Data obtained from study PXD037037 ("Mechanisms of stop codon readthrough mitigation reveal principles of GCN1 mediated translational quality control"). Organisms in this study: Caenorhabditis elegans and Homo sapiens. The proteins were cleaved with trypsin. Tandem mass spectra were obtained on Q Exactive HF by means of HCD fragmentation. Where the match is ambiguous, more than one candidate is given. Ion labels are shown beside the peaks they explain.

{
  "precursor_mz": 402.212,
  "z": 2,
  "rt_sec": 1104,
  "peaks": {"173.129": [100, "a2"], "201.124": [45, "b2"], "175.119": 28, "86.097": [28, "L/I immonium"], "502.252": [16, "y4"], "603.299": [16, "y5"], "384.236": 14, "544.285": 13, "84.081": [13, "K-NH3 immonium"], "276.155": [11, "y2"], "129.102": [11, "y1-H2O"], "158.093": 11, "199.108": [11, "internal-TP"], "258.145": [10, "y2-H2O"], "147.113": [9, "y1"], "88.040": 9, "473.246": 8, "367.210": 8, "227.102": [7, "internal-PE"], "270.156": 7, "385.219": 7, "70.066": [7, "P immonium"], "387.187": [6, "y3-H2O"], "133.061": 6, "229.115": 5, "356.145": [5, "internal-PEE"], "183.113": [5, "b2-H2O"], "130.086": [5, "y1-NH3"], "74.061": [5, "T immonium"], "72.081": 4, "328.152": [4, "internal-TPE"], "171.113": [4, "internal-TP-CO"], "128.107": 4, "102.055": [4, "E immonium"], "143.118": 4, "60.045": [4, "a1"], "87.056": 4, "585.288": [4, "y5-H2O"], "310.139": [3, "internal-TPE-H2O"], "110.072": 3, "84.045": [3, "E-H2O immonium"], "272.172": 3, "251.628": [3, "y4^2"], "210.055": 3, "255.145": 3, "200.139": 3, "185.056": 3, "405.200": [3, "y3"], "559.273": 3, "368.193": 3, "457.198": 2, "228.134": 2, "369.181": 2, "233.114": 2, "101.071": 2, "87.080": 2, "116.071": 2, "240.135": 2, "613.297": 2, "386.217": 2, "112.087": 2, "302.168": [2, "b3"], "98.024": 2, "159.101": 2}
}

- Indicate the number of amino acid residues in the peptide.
  Peptide length = 7 residues.

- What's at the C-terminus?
  K, that is, lysine.

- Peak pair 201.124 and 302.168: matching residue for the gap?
  The step is 101.044; threonine (T) has residue mass 101.048 and matches it.

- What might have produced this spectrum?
  SITPEEK (prob. 0.98)

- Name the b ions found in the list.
  b2 and b3.

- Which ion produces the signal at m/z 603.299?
  m/z 603.299: y5, the last 5 residues (TPEEK), charge 1+.